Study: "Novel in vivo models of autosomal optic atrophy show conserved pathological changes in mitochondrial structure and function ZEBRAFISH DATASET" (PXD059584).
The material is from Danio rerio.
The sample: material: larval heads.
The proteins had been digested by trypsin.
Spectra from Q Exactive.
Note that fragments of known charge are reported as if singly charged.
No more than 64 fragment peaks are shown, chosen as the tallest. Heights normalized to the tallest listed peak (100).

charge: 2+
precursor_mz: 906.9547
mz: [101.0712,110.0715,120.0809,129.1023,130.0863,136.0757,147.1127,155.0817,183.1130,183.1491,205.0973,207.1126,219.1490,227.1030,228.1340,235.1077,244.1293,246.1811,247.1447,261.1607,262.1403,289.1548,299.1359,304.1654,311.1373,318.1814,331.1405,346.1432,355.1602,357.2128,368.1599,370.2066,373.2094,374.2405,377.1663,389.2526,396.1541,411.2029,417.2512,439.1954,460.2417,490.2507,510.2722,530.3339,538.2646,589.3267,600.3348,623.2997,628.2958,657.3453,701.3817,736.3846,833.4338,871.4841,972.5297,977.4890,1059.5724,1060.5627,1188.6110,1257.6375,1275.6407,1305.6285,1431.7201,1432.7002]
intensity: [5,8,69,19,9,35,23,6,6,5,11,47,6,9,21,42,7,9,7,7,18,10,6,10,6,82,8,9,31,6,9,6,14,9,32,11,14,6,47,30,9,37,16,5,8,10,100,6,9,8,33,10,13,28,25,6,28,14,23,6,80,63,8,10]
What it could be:
* AYFGVSESTGLTPEQVK [confident, 99%]
Elemental formula: C81H125N19O28
Share of listed intensity explained: 62%
Cleavages seen: 13 of 16
Taxon: Danio rerio
Precursor neutral mass: 1811.895 Da
Specificity: one end was not made by the enzyme
Stretches of unproven order: A1-Y2, G10-L11, P13-E14
What each peak is: 101.0712 -> immonium Q, 120.0809 -> immonium F, 129.1023 -> y(1)-H2O, 130.0863 -> y(1)-NH3, 136.0757 -> immonium Y, 147.1127 -> y(1), 205.0973 -> internal FG, 207.1126 -> a(2), 227.1030 -> internal PE, 228.1340 -> internal QV, 235.1077 -> b(2), 244.1293 -> internal GVS, 246.1811 -> y(2), 304.1654 -> internal FGV, 311.1373 -> internal YF, 355.1602 -> internal PEQ, 357.2128 -> y(3)-NH3, 368.1599 -> internal YFG, 373.2094 -> internal TGLT, 374.2405 -> y(3), 411.2029 -> a(4), 439.1954 -> b(4), 510.2722 -> a(5), 538.2646 -> b(5), 600.3348 -> y(5), 701.3817 -> y(6), 871.4841 -> y(8), 972.5297 -> y(9), 1059.5724 -> y(10), 1188.6110 -> y(11), 1257.6375 -> y(12)-H2O, 1275.6407 -> y(12), 1431.7201 -> y(14)